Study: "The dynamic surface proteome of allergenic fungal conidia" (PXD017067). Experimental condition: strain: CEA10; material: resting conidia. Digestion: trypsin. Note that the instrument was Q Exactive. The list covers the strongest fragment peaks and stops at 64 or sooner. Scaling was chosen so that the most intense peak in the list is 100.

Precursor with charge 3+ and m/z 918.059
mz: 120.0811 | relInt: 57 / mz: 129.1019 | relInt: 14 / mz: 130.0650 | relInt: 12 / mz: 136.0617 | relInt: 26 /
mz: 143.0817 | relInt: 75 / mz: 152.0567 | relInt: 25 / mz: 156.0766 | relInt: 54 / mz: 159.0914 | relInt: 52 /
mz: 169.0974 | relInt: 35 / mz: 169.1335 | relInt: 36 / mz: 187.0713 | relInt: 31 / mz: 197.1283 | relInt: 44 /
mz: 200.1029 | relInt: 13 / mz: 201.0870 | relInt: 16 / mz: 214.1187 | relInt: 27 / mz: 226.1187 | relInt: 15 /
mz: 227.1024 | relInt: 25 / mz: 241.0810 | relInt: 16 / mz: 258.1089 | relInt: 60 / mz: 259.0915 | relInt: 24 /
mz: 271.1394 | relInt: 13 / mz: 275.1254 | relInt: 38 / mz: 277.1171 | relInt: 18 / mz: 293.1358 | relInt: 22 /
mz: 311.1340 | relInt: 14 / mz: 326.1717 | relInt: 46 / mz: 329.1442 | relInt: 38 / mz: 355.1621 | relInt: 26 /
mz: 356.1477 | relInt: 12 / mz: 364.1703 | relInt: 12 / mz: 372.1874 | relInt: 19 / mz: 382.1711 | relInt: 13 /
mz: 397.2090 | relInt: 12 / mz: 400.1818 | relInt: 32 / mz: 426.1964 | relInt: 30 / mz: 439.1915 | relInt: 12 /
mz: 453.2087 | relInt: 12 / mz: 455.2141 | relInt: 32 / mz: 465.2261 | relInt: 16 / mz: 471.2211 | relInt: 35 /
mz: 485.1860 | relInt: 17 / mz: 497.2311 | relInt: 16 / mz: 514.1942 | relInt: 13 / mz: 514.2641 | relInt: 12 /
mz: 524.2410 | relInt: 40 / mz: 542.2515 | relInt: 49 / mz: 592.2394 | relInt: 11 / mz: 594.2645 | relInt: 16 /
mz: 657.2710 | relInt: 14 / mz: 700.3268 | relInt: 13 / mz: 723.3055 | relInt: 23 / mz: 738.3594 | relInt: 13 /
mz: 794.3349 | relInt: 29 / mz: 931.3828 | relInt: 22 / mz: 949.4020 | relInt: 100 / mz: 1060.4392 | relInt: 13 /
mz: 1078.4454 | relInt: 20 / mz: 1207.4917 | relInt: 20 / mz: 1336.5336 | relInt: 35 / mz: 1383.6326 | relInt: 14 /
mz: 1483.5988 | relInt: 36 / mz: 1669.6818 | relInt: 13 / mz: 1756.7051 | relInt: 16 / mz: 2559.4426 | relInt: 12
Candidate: AAAGEAAPVEESWFEEEPEEETAHH
Confidence: 0.99
Mods: none; Monoisotopic mass: 2751.1572 Da; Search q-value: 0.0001; Neutral mass: 2751.155 Da; Peptide ends: one end was not made by the enzyme
Explained peaks: Imm-F (120.0811) | b2 (143.0817) | y1 (156.0766) | Imm-W (159.0914) | int(AP) (169.0974) | int(PV-CO) (169.1335) | int(GE) (187.0713) | int(PV) (197.1283) | int(AAG) (200.1029) | int(EA) (201.0870) | b3 (214.1187) | int(EP) (227.1024) | int(EE-H2O) (241.0810) | int(AGE) (258.1089) | int(EE) (259.0915) | b4 (271.1394) | y2-H2O (275.1254) | int(FE) (277.1171) | y2 (293.1358) | int(PVE) (326.1717) | int(AAGE) (329.1442) | int(EEP) (356.1477) | y3 (364.1703) | a5 (372.1874) | b5-H2O (382.1711) | int(APVE) (397.2090) | b5 (400.1818) | int(ETAH) (439.1915) | b6-H2O (453.2087) | int(PVEE) (455.2141) | y4 (465.2261) | b6 (471.2211) | int(EEEP) (485.1860) | a7 (514.2641) | b7-H2O (524.2410) | b7 (542.2515) | int(WFEE) (592.2394) | y5 (594.2645) | int(PEEETA) (657.2710) | y6 (723.3055) | y8-H2O (931.3828) | y8 (949.4020) | y9-H2O (1060.4392) | y9 (1078.4454) | y10 (1207.4917) | y11 (1336.5336) | y12 (1483.5988) | y13 (1669.6818) | y14 (1756.7051)